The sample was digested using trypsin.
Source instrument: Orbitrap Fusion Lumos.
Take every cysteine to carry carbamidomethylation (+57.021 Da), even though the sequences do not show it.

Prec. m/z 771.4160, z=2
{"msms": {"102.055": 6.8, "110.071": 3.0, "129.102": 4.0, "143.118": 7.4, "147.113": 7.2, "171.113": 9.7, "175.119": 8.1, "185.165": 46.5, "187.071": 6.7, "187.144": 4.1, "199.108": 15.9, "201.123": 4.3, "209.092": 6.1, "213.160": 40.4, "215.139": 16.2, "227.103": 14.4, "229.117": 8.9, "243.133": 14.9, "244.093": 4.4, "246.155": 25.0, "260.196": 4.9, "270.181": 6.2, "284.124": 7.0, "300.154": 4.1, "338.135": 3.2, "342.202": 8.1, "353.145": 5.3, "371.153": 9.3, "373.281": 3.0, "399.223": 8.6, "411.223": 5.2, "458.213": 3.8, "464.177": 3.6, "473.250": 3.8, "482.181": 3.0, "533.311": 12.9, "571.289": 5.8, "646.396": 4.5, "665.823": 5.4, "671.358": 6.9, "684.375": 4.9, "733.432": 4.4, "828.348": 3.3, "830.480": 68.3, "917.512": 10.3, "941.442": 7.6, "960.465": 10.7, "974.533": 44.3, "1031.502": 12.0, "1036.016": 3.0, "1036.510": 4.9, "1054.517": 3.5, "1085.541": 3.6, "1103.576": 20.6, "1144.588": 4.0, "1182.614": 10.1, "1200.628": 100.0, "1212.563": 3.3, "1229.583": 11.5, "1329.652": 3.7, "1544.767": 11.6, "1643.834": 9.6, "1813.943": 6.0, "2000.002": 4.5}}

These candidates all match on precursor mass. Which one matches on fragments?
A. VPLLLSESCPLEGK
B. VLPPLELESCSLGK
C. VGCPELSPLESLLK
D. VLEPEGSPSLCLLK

D

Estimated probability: 99%
What each peak is:
102.055	immonium E
129.102	y1-18
147.113	y1
185.165	a2
187.071	int(EG)
199.108	int(EP-28)
201.123	int(SL)
209.092	int(EP-18)
213.160	b2
215.139	int(LE-28)
227.103	int(EP)
243.133	int(LE)
260.196	y2
284.124	int(PEG)
342.202	b3
371.153	int(PEGS)
373.281	y3
533.311	y4
571.289	int(PSLCL)
646.396	y5
684.375	int(PSLCLL)
733.432	y6
830.480	y7
917.512	y8
974.533	y9
1103.576	y10
1182.614	y11-18
1200.628	y11